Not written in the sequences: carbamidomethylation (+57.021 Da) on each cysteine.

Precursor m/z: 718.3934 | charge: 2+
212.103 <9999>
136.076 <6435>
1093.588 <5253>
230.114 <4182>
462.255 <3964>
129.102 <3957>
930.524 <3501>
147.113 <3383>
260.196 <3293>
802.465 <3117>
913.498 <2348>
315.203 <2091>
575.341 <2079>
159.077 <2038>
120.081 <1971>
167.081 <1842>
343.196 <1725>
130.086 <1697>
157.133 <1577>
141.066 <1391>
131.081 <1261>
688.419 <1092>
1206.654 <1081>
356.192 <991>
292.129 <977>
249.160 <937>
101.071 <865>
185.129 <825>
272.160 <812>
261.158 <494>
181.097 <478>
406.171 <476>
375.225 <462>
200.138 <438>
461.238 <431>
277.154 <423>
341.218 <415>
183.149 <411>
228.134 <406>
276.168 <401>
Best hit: ASALYQNLISDLK
Confidence: 0.99
Elemental formula: C64H106N16O21
Precursor mass error: +0.3 ppm
Explained intensity: 91%
Backbone bonds with an ion: 11 of 12
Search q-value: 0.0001
Measured neutral mass: 1434.772 Da
Stretches of unproven order: A1-S2
Ion assignments: {"147.113": "y1", "260.196": "y2", "375.225": "y3", "462.255": "y4", "575.341": "y5", "688.419": "y6", "802.465": "y7", "930.524": "y8", "1093.588": "y9", "159.077": "b2", "230.114": "b3", "343.196": "b4", "129.102": "y1-H2O", "130.086": "y1-NH3", "913.498": "y8-NH3", "141.066": "b2-H2O", "212.103": "b3-H2O", "131.081": "a2", "315.203": "a4", "157.133": "internal AL-CO", "185.129": "internal AL", "200.138": "internal NL-CO", "228.134": "internal NL", "249.160": "internal LY-CO", "272.160": "internal SAL", "277.154": "internal LY", "292.129": "internal YQ", "341.218": "internal NLI", "356.192": "internal QNL", "406.171": "internal YQN", "101.071": "Imm-Q", "136.076": "Imm-Y"}

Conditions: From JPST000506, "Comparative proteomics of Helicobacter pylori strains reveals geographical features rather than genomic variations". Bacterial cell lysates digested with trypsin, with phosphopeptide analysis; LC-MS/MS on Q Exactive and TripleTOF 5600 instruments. Experimental condition: organism: Helicobacter pylori. Protease used: trypsin.